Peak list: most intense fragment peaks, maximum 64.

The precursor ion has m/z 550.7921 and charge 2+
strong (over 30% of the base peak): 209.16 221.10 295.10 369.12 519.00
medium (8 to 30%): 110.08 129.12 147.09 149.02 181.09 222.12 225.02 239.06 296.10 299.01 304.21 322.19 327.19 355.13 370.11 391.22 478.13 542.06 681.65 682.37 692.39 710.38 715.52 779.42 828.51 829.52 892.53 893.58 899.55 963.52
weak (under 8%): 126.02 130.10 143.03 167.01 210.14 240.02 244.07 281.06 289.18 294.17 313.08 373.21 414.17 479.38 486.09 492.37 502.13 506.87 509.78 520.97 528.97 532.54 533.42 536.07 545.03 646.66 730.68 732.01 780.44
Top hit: HAISTISPM(+15.99)K
Match probability: 99%
Precursor mass error: +0.1 ppm; Matched intensity: 31%; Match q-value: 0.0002; Source protein: RNA-binding protein Hfq (hfq, B8I2Q2); Location: 59-68; Organism: Ruminiclostridium cellulolyticum; Observed mass: 1099.570 Da; Residues the ladder does not order: T5-I6, P8-M9
Peak annotations:
147.09,y1
478.13,y4
692.39,y6
779.42,y7
892.53,y8
963.52,y9
209.16,b2
322.19,b3
710.38,b7
129.12,y1-H2O
373.21,y3-H2O
304.21,b3-H2O
492.37,b5-H2O
181.09,a2
682.37,a7
391.22,y3 or b4-H2O
542.06,parent-H2O^2+
780.44,y7 13C
893.58,y8 13C

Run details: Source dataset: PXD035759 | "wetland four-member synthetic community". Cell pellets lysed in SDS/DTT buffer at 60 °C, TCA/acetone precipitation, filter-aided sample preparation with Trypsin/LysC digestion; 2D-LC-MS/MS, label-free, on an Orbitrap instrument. Experimental condition: organism: Ruminiclostridium cellulolyticum + Desulfovibrio vulgaris + Methanospirillum hungatei + Methanosaeta concilii; strain: H10 + Hildenborough + JF-1 + GP6; material: cells (quad-culture cell pellet); medium: modified VM medium with 10 g/L cellulose. enzyme=trypsin. Fragment spectra were generated by HCD and measured on LTQ Orbitrap Elite. Fragment m/z values are accurate only to about 0.5.